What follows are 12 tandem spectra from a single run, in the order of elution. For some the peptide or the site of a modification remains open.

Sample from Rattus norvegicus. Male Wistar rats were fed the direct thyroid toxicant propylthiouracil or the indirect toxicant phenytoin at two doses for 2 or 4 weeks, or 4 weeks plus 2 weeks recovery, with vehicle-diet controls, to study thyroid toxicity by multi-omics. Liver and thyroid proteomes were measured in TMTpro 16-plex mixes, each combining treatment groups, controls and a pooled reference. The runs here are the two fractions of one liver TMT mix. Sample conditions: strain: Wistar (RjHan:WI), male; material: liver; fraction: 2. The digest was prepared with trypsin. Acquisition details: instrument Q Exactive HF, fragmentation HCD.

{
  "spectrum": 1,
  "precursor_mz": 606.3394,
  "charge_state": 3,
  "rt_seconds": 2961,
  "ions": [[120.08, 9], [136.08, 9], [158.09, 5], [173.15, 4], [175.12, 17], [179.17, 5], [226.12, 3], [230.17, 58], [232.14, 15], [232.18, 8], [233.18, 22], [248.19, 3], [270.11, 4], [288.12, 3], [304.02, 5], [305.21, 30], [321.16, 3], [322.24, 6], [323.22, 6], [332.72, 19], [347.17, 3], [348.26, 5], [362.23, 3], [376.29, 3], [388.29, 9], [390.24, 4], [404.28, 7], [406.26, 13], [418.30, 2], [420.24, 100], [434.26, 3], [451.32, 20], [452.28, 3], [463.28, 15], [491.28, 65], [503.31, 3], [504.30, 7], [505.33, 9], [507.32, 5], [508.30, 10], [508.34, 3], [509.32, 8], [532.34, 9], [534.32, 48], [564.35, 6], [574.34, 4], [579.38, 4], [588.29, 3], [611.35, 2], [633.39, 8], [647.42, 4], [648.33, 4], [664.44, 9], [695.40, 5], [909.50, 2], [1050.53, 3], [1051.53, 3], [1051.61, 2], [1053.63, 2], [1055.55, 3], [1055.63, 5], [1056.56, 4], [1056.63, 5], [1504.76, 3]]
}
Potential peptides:
#1 [TMTpro]-TVQFEEN[Deamidated]GRK[TMTpro]	highly likely
Elemental formula: C67[13C]14H131N17[15N]4O25
Theoretical neutral mass: 1815.9976 Da
Peak annotations:
| m/z | ion |
|---|---|
| 120.08 | immonium F |
| 305.21 | whole tag |
| 332.72 | y3++ |
| 390.24 | y4++ |
| 406.26 | b1 |
| 451.32 | y1 |
| 505.33 | b2 |
| 633.39 | b3 |
| 647.42 | y3-NH3 |
| 648.33 | y8-NH3++ |
| 664.44 | y3 |
| 909.50 | b5 |

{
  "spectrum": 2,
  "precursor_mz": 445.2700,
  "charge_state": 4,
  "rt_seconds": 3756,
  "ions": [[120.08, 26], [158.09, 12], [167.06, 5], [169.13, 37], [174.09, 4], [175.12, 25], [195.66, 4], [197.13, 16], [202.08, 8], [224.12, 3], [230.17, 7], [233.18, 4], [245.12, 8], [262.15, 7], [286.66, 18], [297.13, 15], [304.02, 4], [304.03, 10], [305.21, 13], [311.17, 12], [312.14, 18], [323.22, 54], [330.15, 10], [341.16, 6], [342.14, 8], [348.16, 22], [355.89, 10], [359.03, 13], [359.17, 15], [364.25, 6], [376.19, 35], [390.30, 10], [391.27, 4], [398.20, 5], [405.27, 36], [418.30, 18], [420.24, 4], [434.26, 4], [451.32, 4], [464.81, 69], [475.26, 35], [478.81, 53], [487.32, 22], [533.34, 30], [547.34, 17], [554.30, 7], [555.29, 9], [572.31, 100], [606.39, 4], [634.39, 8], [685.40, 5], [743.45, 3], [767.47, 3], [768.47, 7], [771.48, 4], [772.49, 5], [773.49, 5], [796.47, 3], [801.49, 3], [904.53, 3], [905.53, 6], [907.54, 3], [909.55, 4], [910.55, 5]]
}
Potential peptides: no reliable match

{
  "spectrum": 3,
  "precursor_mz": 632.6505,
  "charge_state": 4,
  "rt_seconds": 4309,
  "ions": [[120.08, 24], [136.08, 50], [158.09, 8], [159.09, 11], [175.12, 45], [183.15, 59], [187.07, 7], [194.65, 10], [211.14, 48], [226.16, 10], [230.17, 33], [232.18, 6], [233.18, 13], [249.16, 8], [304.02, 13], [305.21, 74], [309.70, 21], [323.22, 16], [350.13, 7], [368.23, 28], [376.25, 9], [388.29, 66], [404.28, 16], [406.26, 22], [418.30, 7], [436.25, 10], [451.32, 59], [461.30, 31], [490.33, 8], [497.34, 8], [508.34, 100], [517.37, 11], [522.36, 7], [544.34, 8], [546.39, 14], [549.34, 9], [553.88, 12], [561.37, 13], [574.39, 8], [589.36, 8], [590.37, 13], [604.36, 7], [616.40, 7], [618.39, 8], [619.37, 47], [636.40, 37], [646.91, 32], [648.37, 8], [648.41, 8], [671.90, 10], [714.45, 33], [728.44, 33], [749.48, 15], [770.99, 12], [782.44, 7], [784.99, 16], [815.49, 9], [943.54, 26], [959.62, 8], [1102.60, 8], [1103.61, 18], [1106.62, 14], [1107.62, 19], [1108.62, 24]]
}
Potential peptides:
#1 IK[TMTpro]QK[TMTpro]GEYLPLLQGK[TMTpro]	almost certain
Elemental formula: C99[13C]21H202N22[15N]6O29
Theoretical neutral mass: 2526.5719 Da
Peak annotations:
| m/z | ion |
|---|---|
| 136.08 | immonium Y |
| 226.16 | y1++ |
| 305.21 | whole tag |
| 350.13 | internal-GEY |
| 451.32 | y1 |
| 490.33 | y2-H2O |
| 508.34 | y2 |
| 546.39 | b2 |
| 553.88 | b4++ |
| 618.39 | y8++ |
| 619.37 | y3-NH3 |
| 636.40 | y3 |
| 646.91 | b6++ |
| 728.44 | b7++ |
| 749.48 | y4 |
| 782.44 | internal-K[TMTpro]GEY |
| 784.99 | b8++ |
| 959.62 | y6 |

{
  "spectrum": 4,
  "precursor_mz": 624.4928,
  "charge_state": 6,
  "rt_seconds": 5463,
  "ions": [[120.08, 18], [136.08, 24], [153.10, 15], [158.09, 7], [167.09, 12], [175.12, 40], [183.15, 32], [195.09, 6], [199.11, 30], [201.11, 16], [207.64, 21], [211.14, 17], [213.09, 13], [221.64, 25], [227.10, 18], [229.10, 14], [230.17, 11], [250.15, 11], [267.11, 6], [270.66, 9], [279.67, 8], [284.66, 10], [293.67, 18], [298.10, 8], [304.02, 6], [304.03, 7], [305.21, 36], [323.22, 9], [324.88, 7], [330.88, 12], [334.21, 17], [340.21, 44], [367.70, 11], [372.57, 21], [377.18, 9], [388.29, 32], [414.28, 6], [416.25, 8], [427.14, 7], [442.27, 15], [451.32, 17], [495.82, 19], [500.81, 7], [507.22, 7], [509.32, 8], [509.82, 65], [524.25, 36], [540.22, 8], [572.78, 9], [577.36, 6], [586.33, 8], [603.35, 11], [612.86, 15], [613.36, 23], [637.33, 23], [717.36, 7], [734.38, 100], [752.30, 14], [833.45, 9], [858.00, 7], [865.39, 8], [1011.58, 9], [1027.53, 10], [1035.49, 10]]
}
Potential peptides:
#1 [TMTpro]-HGSK[TMTpro]PMYTPEPDIC[Carbamidomethyl]HELLGHVPLFSDR at M+1	almost certain
Elemental formula: C155[13C]14H260N40[15N]4O47S2
Theoretical neutral mass: 3739.9100 Da
Peak annotations:
| m/z | ion |
|---|---|
| 120.08 | immonium F |
| 136.08 | immonium Y |
| 158.09 | y1-NH3 |
| 167.09 | internal-GH-CO |
| 175.12 | y1 |
| 183.15 | internal-PL-CO |
| 195.09 | internal-GH |
| 199.11 | internal-TP |
| 201.11 | internal-PM-CO |
| 211.14 | internal-PL |
| 213.09 | internal-PD |
| 221.64 | b1++ |
| 227.10 | internal-PE |
| 229.10 | internal-PM |
| 250.15 | b2++ |
| 267.11 | internal-HE |
| 284.66 | b3-H2O++ |
| 293.67 | b3++ |
| 298.10 | internal-C[Carbamidomethyl]H |
| 305.21 | whole tag |
| 340.21 | b4+++ |
| 367.70 | y6++ |
| 372.57 | b5+++ |
| 377.18 | y3 |
| 414.28 | a1 |
| 416.25 | b6+++ |
| 427.14 | internal-C[Carbamidomethyl]HE |
| 442.27 | b1 |
| 500.81 | b4-H2O++ |
| 507.22 | y4-NH3 |
| 509.82 | b4++ |
| 524.25 | y4 |
| 540.22 | internal-IC[Carbamidomethyl]HE |
| 577.36 | internal-GSK[TMTpro] |
| 586.33 | b3 |
| 637.33 | y5 |
| 717.36 | y6-NH3 |
| 734.38 | y6 |
| 752.30 | internal-PDIC[Carbamidomethyl]HE |
| 833.45 | y7 |
| 1027.53 | y9 |

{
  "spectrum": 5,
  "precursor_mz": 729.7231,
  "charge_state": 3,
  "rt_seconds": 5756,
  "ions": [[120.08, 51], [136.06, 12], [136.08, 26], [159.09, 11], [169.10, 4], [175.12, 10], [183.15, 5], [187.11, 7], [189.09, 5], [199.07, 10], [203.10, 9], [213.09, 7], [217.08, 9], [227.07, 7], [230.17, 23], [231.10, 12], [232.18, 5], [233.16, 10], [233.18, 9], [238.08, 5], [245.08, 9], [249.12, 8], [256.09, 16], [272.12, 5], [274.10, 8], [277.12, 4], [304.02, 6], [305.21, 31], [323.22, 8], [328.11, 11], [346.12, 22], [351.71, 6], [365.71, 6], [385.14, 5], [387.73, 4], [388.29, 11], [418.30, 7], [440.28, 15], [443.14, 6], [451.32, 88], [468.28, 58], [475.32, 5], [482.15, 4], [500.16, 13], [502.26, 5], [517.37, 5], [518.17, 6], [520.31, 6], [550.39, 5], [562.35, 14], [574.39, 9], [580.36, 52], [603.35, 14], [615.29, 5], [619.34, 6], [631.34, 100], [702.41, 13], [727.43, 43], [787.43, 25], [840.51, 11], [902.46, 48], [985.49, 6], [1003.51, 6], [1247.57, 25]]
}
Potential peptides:
#1 [TMTpro]-YYVGDTEDVLFEK[TMTpro] at M+1	almost certain
Elemental formula: C89[13C]14H154N16[15N]4O31
Theoretical neutral mass: 2185.1440 Da
Peak annotations:
| m/z | ion |
|---|---|
| 120.08 | immonium F |
| 136.08 | immonium Y |
| 189.09 | internal-DT-CO |
| 199.07 | internal-DT-H2O |
| 203.10 | internal-TE-CO |
| 213.09 | internal-TE-H2O |
| 217.08 | internal-DT |
| 227.07 | internal-ED-H2O |
| 231.10 | internal-TE |
| 245.08 | internal-ED |
| 249.12 | internal-FE-CO |
| 256.09 | internal-GDT-H2O |
| 272.12 | internal-VGD |
| 274.10 | internal-GDT |
| 277.12 | internal-FE |
| 305.21 | whole tag |
| 328.11 | internal-DTE-H2O |
| 346.12 | internal-DTE |
| 440.28 | a1 |
| 451.32 | y1 |
| 468.28 | b1 |
| 562.35 | y2-H2O |
| 580.36 | y2 |
| 603.35 | a2 |
| 631.34 | b2 |
| 702.41 | a3 |
| 727.43 | y3 |
| 787.43 | b4 |
| 840.51 | y4 |
| 902.46 | b5 |
| 985.49 | b6-H2O |
| 1003.51 | b6 |
| 1247.57 | b8 |

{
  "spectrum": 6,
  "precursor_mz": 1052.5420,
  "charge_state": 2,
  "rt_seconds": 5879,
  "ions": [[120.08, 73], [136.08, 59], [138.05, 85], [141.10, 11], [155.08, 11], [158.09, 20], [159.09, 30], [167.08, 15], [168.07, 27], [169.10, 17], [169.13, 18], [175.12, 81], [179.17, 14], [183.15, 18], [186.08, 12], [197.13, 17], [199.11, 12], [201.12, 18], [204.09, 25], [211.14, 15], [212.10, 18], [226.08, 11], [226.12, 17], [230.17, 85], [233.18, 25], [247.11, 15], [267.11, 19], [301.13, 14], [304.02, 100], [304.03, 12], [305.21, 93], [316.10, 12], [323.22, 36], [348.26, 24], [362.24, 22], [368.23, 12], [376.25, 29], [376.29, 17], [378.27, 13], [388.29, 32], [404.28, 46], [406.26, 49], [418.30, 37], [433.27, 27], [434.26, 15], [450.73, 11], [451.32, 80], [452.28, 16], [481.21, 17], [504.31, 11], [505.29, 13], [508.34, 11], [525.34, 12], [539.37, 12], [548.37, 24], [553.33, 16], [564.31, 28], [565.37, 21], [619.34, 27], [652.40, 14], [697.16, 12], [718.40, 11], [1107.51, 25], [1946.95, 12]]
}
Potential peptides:
#1 [TMTpro]-TFVEESIYHEFLER at M+1	about even
Peak annotations:
| m/z | ion |
|---|---|
| 120.08 | immonium F |
| 136.08 | immonium Y |
| 158.09 | y1-NH3 |
| 175.12 | y1 |
| 305.21 | whole tag |
| 378.27 | a1 |
| 406.26 | b1 |
| 525.34 | a2 |
| 553.33 | b2 |
| 564.31 | y4 |
| 652.40 | b3 |

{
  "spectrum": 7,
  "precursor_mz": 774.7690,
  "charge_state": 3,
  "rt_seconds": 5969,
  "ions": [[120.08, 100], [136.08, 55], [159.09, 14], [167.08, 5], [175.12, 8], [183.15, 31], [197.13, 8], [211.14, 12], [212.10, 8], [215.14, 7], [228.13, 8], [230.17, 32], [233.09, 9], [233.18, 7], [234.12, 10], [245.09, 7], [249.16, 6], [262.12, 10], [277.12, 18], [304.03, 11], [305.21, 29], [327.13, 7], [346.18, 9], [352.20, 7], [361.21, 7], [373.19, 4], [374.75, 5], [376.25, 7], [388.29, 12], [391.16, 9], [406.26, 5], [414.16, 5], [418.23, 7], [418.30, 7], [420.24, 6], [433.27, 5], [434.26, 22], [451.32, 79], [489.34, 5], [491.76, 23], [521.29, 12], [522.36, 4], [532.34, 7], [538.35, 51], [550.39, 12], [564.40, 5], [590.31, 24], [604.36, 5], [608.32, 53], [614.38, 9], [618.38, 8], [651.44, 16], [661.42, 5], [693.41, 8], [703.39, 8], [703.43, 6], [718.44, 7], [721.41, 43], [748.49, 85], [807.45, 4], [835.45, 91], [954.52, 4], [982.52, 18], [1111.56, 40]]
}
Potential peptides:
#1 [TMTpro]-ESSINFEIYSVPLSK[TMTpro] at M+1	almost certain
Elemental formula: C94[13C]14H171N19[15N]4O32
Theoretical neutral mass: 2320.2812 Da
Peak annotations:
| m/z | ion |
|---|---|
| 120.08 | immonium F |
| 136.08 | immonium Y |
| 183.15 | internal-PL-CO |
| 197.13 | internal-VP |
| 211.14 | internal-PL |
| 228.13 | internal-IN |
| 234.12 | internal-NF-CO |
| 262.12 | internal-NF |
| 277.12 | internal-FE |
| 305.21 | whole tag |
| 374.75 | y4++ |
| 391.16 | internal-NFE |
| 406.26 | a1 |
| 434.26 | b1 |
| 451.32 | y1 |
| 521.29 | b2 |
| 538.35 | y2 |
| 590.31 | b3-H2O |
| 608.32 | b3 |
| 651.44 | y3 |
| 693.41 | a4 |
| 703.39 | b4-H2O |
| 721.41 | b4 |
| 748.49 | y4 |
| 807.45 | a5 |
| 835.45 | b5 |
| 954.52 | a6 |
| 982.52 | b6 |
| 1111.56 | b7 |

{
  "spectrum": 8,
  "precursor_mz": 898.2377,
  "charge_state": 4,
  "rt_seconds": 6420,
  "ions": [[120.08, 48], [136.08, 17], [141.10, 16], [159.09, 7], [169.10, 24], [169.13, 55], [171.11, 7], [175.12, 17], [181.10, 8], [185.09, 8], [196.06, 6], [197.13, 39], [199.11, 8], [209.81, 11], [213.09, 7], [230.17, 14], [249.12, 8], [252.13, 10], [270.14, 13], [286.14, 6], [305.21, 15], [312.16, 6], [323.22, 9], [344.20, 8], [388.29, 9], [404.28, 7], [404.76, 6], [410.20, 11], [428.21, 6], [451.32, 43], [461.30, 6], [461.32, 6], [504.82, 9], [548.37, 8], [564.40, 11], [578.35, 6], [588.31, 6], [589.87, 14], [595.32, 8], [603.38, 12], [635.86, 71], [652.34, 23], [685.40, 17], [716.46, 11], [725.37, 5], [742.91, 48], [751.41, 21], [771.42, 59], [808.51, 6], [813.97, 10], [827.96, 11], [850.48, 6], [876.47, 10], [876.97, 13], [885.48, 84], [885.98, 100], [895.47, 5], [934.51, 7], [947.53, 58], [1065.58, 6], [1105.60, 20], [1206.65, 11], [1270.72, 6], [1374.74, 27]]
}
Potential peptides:
#1 [TMTpro]-RPIHLSFDVDGLDPVFTPATGTPVVGGLSYR at M+2	almost certain
Elemental formula: C158[13C]7H256N40[15N]2O47
Theoretical neutral mass: 3586.9109 Da
Peak annotations:
| m/z | ion |
|---|---|
| 120.08 | immonium F |
| 136.08 | immonium Y |
| 141.10 | internal-PA-CO |
| 169.10 | internal-PA |
| 169.13 | internal-PV-CO |
| 171.11 | internal-GL |
| 175.12 | y1 |
| 181.10 | internal-TP-H2O |
| 185.09 | internal-DP-CO |
| 197.13 | internal-PV |
| 199.11 | internal-TP |
| 213.09 | internal-DP |
| 249.12 | internal-FT |
| 252.13 | internal-TPA-H2O |
| 270.14 | internal-TPA |
| 286.14 | internal-DGL |
| 305.21 | whole tag |
| 312.16 | internal-DPV |
| 344.20 | internal-PVF |
| 404.76 | b4++ |
| 428.21 | internal-PATGT |
| 461.30 | b5++ |
| 461.32 | b1 |
| 504.82 | b6++ |
| 578.35 | b7++ |
| 595.32 | y5 |
| 635.86 | b8++ |
| 652.34 | y6 |
| 685.40 | b9++ |
| 742.91 | b10++ |
| 751.41 | y7 |
| 771.42 | b11++ |
| 808.51 | b4 |
| 827.96 | b12++ |
| 850.48 | y8 |
| 876.47 | b13-H2O++ |
| 876.97 | b13-NH3++ |
| 885.48 | b13++ |
| 885.98 | b13++ isotope |
| 947.53 | y9 |
| 1105.60 | y11 |
| 1206.65 | y12 |
| 1270.72 | b8 |
| 1374.74 | y14 |

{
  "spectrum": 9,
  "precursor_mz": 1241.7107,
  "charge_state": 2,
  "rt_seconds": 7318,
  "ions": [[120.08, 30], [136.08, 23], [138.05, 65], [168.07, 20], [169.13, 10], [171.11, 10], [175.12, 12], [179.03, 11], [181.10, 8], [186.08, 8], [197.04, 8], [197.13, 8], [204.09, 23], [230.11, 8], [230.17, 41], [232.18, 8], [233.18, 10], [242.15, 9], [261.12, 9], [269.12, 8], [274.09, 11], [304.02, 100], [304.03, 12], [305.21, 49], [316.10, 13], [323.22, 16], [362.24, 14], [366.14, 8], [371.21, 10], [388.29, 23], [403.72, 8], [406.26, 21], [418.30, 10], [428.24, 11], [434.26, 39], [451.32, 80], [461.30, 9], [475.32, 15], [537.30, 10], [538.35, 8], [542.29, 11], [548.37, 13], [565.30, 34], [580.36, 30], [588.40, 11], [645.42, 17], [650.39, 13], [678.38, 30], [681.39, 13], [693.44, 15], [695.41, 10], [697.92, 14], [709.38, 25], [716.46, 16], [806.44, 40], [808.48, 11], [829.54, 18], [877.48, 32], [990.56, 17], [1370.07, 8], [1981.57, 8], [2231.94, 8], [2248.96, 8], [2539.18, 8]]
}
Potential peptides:
#1 [TMTpro]-EMLQALGLASIDELIEK[TMTpro] at M+1	almost certain
Elemental formula: C98[13C]14H191N21[15N]4O34S
Theoretical neutral mass: 2480.4057 Da
Peak annotations:
| m/z | ion |
|---|---|
| 242.15 | internal-ALG |
| 305.21 | whole tag |
| 406.26 | a1 |
| 434.26 | b1 |
| 451.32 | y1 |
| 537.30 | a2 |
| 565.30 | b2 |
| 580.36 | y2 |
| 650.39 | a3 |
| 678.38 | b3 |
| 693.44 | y3 |
| 806.44 | b4 |
| 877.48 | b5 |
| 990.56 | b6 |

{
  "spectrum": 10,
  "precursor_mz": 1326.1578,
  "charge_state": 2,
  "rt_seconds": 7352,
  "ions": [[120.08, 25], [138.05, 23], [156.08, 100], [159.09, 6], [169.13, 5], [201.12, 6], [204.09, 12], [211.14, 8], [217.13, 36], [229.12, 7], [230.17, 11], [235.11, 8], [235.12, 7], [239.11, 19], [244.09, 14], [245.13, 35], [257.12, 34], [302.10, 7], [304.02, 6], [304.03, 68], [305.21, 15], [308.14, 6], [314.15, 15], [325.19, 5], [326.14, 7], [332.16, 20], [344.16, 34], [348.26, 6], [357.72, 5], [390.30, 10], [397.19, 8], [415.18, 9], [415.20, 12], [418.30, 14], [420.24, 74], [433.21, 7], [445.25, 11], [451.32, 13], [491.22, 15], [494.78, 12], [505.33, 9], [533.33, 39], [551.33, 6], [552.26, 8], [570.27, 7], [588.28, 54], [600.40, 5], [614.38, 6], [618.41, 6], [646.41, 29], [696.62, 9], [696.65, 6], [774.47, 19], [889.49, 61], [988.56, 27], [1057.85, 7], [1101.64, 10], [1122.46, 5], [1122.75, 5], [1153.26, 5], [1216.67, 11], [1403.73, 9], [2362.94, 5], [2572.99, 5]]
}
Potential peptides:
#1 [TMTpro]-DILQDVLDADLSNEAFPFSTH	almost certain
Elemental formula: C112[13C]7H180N26[15N]2O40
Theoretical neutral mass: 2650.3087 Da
Termini: one end was not made by the enzyme
Peak annotations:
| m/z | ion |
|---|---|
| 120.08 | immonium F |
| 156.08 | y1 |
| 201.12 | internal-LS |
| 217.13 | internal-FP-CO |
| 229.12 | internal-LD |
| 235.11 | internal-FS |
| 239.11 | y2-H2O |
| 244.09 | internal-QD |
| 245.13 | internal-FP |
| 257.12 | y2 |
| 302.10 | internal-DAD |
| 305.21 | whole tag |
| 314.15 | internal-PFS-H2O |
| 326.14 | y3-H2O |
| 332.16 | internal-PFS |
| 344.16 | y3 |
| 415.18 | internal-LDAD |
| 420.24 | b1 |
| 433.21 | internal-PFST |
| 491.22 | y4 |
| 505.33 | a2 |
| 533.33 | b2 |
| 570.27 | y5-H2O |
| 588.28 | y5 |
| 618.41 | a3 |
| 646.41 | b3 |
| 774.47 | b4 |
| 889.49 | b5 |
| 988.56 | b6 |
| 1101.64 | b7 |
| 1216.67 | b8 |

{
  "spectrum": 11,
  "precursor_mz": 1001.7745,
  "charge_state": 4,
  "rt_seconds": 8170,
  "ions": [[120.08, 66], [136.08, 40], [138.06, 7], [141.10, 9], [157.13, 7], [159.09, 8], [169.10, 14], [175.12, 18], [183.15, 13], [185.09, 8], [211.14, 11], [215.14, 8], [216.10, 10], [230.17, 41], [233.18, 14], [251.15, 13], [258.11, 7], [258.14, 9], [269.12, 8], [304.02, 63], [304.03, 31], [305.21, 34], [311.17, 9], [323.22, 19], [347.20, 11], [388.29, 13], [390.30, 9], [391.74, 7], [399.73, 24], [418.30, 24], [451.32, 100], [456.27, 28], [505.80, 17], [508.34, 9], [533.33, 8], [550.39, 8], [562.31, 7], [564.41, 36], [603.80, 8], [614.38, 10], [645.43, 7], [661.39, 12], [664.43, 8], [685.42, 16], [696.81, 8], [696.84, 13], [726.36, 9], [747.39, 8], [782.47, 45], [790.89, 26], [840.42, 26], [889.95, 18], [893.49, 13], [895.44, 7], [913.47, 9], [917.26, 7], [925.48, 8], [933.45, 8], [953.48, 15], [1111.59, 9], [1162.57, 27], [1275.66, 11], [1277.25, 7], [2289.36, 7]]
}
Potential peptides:
#1 [TMTpro]-LSTETGFALLGGHPSFLTTQDIHLGVNESLTDTAR at M+1	about even
Peak annotations:
| m/z | ion |
|---|---|
| 120.08 | immonium F |
| 175.12 | y1 |
| 305.21 | whole tag |
| 347.20 | y3 |
| 390.30 | a1 |
| 418.30 | b1 |
| 893.49 | b6 |
| 1111.59 | b8 |
| 1162.57 | y11 |
| 1275.66 | y12 |

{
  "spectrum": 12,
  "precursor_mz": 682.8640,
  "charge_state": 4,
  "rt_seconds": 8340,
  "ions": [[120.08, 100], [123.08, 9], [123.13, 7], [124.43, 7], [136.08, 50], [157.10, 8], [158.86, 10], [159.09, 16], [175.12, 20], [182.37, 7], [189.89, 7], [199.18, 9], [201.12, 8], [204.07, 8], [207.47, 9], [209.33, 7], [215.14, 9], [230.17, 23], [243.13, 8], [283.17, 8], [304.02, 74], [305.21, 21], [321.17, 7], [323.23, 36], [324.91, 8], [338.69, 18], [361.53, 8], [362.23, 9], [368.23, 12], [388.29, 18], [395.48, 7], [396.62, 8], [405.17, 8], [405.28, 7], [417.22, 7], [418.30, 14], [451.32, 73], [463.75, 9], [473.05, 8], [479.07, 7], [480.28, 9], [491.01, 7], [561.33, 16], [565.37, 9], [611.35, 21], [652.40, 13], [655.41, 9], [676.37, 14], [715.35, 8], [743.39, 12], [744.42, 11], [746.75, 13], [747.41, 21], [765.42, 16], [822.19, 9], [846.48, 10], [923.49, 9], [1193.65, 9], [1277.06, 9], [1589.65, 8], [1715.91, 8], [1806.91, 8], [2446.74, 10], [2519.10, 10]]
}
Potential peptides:
#1 [TMTpro]-GWQAVIETNLTGTFYMC[Carbamidomethyl]K[TMTpro] at M+1	more likely than not
Peak annotations:
| m/z | ion |
|---|---|
| 120.08 | immonium F |
| 136.08 | immonium Y |
| 159.09 | immonium W |
| 305.21 | whole tag |
| 362.23 | b1 |
| 451.32 | y1 |
| 611.35 | y2 |
| 676.37 | b3 |
| 747.41 | b4 |
| 846.48 | b5 |